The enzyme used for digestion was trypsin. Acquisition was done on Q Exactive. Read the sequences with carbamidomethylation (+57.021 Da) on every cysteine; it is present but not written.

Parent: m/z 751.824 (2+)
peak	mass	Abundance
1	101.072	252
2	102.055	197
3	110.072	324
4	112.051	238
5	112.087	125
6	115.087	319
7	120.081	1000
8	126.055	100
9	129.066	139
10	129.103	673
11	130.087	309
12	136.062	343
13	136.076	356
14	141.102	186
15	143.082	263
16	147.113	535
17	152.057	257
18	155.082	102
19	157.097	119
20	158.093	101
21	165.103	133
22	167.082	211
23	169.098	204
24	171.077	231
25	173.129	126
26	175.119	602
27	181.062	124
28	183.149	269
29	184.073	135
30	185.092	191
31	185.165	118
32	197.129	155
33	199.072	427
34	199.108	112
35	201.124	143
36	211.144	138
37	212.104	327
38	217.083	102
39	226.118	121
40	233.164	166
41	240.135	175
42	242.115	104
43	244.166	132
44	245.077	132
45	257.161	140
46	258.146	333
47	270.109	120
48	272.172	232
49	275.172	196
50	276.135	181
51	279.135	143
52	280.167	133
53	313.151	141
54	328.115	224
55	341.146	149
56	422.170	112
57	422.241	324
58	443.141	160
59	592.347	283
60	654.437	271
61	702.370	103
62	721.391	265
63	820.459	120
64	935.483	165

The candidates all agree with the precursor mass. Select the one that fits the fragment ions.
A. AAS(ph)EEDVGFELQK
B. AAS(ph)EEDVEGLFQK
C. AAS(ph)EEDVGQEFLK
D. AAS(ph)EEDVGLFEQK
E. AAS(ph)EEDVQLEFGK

Choose B, AAS(ph)EEDVEGLFQK. Matched b and y ions stand at 6 for A, 8 for B, 5 for C, 6 for D and 5 for E.

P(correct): 99%
Labelled peaks:
ion	m/z
F immonium	120.081
y1-H2O	129.103
y1	147.113
y2-NH3	258.146
b3-H3PO4	212.104
y3	422.241
a2	115.087
y1-NH3	130.087
y5	592.347
y6	721.391
b2	143.082
Q immonium	101.072
E immonium	102.055
y2	275.172
y8	935.483
b4-H3PO4	341.146
y2-H2O	257.161
y7	820.459